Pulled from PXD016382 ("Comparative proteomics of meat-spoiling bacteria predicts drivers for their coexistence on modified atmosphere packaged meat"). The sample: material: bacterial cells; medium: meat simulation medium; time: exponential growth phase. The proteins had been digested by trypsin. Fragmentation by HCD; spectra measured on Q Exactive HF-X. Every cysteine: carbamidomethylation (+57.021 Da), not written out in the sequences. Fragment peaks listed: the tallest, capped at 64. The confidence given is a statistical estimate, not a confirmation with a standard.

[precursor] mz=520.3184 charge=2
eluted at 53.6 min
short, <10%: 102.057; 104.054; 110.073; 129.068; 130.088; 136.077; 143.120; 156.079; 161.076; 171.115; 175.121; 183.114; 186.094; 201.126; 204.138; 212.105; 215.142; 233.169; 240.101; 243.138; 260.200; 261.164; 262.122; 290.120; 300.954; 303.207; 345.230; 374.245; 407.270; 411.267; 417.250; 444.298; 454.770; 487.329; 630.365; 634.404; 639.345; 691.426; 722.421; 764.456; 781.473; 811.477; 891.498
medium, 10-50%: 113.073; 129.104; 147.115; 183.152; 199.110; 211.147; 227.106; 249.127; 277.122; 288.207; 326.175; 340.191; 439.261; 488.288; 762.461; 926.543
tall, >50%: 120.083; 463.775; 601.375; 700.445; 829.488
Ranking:
1. LPEVLAELR [very strong, 99%]
PTMs: none; Formula: C47H82N12O14; Error: +14.3 ppm; Bonds covered: 8 of 8; Species: Carnobacterium maltaromaticum; Order not fixed by the main ion series: none
Peak labels: y1 (175.12), y2 (288.21), y3 (417.25), y4 (488.29), y5 (601.38), y6 (700.45), y7 (829.49), y8 (926.54), y8²⁺ (463.78), b2 (211.15), b3 (340.19), b4 (439.26), y7-H2O (811.48), y8-H2O²⁺ (454.77), a2 (183.15), a4 (411.27), internal PE-CO (199.11), internal EL-CO (215.14), internal PE (227.11), internal EL (243.14), internal PEV (326.18), internal PEVLAE (639.35), immonium E (102.06)
Probable second peptide in the scan: FEAGFIAGVK [z=2] - y1 (147.12), b2 (277.12), y3 (303.21), y4 (374.25), y5 (487.33), y6 (634.40), y7 (691.43), y8 (762.46)